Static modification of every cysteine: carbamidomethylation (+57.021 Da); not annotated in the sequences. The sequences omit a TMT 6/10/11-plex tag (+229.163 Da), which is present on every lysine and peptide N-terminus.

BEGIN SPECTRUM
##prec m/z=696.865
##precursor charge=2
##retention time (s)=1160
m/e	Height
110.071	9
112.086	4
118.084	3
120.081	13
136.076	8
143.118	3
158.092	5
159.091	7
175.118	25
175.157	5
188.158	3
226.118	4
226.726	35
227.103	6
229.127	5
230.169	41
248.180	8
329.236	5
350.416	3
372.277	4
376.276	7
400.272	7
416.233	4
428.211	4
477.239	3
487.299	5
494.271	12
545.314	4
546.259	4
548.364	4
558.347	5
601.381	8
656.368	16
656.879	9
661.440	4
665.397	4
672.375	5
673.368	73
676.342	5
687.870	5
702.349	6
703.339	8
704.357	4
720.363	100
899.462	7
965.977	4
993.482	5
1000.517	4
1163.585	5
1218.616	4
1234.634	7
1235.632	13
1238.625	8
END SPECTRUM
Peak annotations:
- y1 +R, 175.12
- y4 +TFA, 494.27
- y6 +PE, 720.36
- b2 +GL, 400.27
- b3 +S, 487.30
- b4 +A, 558.35
- b5 +D, 673.37
- b7 +PE, 899.46
- b8 +T, 1000.52
- b10 +FA, 1218.62
- y1-NH3, 158.09
- y2-NH3, 229.13
- y4-NH3, 477.24
- y6-H2O, 702.35
- y6-NH3, 703.34
- a2, 372.28
- p-H2O++, 687.87
- int(PE), 227.10
- int(PETFA), 546.26
- imm(R-NH3), 112.09
- imm(F), 120.08
- tag ion, 230.17
Likeliest peptide: GLSADPETFAR
Assignment confidence: 99%
Runners-up: none close
Modified residues: only the fixed ones
Formula: C58[13C]4H98N15[15N]O20
Calculated monoisotopic mass: 1391.7248 Da
Share of listed intensity explained: 62%
Bonds covered: 7 of 10
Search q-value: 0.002
Observed mass: 1391.715 Da
Cleavage: one end was not made by the enzyme
Residues the ladder does not order: G1-L2, P6-E7, F9-A10

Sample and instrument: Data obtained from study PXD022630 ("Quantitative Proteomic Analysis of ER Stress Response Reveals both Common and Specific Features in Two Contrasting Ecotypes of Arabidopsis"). Material from Arabidopsis thaliana was analysed. Sample conditions: material: whole seedlings. The proteins were cleaved with trypsin. Mass spectrometer Q Exactive, fragmentation HCD.